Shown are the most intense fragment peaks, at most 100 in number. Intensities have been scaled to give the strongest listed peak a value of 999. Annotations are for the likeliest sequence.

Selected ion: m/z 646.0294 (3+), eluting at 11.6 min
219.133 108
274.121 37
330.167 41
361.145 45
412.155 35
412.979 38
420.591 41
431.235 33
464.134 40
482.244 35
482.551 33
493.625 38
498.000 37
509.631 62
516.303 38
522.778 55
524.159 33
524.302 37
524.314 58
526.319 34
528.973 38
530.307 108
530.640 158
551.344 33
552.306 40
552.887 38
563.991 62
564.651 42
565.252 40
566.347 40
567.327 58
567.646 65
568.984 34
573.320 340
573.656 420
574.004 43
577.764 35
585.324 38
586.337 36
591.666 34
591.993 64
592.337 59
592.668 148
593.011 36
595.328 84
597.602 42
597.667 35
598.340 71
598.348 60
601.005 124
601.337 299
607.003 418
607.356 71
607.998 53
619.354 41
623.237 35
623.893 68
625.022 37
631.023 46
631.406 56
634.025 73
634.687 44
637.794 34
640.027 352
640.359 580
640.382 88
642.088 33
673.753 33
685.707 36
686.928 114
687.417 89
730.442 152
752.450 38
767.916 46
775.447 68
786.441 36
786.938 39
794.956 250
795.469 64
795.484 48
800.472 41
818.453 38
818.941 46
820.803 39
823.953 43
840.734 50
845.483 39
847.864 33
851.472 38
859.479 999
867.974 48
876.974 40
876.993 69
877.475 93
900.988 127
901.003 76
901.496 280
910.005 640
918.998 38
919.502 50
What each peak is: 219.13: y(2), 566.35: b(10)^2+, 686.93: b(12)^2+, 730.44: b(13)^2+, 794.96: b(14)^2+, 859.48: b(15)^2+, 910.01: b(16)^2+, 330.17: y(3)-18, 867.97: y(15)-17^2+, 786.44: b(14)-17^2+, 901.00: b(16)-18^2+, 901.50: b(16)-17^2+, 640.03: prec-18^3+, 640.36: prec-17^3+, 786.94: b(14)-17^2+ M+1
Best match: AIGKKTKEKFLQSEETV, probability 90%
Mods: none; Chemical formula: C86H146N22O28; Theoretical neutral mass: 1935.0677 Da; Precursor mass error: -0.7 ppm; Intensity explained: 40%; Source protein: Seminal vesicle secretory protein 4 (Svs4, P18419); Protein's organism: Mus musculus; Order taken from the database: A1-F10, L11-Q12

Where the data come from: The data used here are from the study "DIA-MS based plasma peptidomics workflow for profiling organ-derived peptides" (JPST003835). The sample was prepared from Mus musculus. Sample conditions: material: muscle; extract: endogenous peptide extract. The peptides were measured without protease digestion. For these measurements the instrument was timsTOF HT.